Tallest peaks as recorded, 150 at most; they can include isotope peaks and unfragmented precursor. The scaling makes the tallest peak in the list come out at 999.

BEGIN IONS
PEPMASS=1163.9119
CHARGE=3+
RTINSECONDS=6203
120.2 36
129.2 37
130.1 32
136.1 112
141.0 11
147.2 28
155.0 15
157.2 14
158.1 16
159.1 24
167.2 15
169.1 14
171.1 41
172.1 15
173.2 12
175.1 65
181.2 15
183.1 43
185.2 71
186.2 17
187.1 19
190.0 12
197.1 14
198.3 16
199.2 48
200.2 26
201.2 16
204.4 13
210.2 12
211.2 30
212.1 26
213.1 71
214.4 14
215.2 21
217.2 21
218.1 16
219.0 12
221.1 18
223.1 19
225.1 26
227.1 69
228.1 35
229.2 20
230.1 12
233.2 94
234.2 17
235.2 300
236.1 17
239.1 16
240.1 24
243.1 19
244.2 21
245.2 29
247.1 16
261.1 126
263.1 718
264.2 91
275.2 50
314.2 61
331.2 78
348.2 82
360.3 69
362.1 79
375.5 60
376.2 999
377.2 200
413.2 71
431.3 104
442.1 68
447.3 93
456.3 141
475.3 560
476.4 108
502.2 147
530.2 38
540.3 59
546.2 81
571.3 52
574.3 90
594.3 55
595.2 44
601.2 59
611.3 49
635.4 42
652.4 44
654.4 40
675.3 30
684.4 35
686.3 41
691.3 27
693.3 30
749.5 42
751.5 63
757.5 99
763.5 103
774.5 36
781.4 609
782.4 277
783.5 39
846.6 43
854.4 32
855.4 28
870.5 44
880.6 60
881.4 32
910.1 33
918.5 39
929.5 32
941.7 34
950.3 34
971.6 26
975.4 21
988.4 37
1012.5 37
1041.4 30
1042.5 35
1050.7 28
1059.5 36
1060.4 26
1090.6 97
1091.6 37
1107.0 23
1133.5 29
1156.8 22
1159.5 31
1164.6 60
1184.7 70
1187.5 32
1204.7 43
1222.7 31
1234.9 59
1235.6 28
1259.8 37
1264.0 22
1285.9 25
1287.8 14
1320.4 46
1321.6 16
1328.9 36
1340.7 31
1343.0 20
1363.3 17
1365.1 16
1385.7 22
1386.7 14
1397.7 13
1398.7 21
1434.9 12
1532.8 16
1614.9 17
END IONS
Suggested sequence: DFLVVPYSTPEGNAAAYYPETNPLVPLDHTAK
Est. probability: 0.90
Chemical formula: C161H237N37O50 | Precursor error: -0.0 ppm | Bonds covered: 12 of 31 | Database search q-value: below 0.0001 | Measured neutral mass: 3488.714 Da
Fragment annotation:
120.2,imm. F
136.1,imm. Y
147.2,y1
235.2,a2
263.1,b2
348.2,a3
376.2,b3
377.2,b3 isotope
447.3,a4
456.3,y4
475.3,b4
476.4,b4 isotope
546.2,y10 2+ or a5
571.3,y5
574.3,b5
684.4,y6
763.5,y7-H2O
781.4,y7
782.4,y7 isotope
929.5,y16 2+
1090.6,y10
1204.7,y11

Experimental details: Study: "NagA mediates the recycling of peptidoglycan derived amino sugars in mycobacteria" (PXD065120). The specimen is from Mycolicibacterium smegmatis. Conditions of this sample: material: whole cells; medium: Middlebrook 7H9; time: mid-exponential phase (OD600 0.8); genotype: nagA deletion mutant. Proteins were subjected to digestion with trypsin. MS/MS acquired on Orbitrap Fusion. Fragment m/z values are accurate only to about 0.5.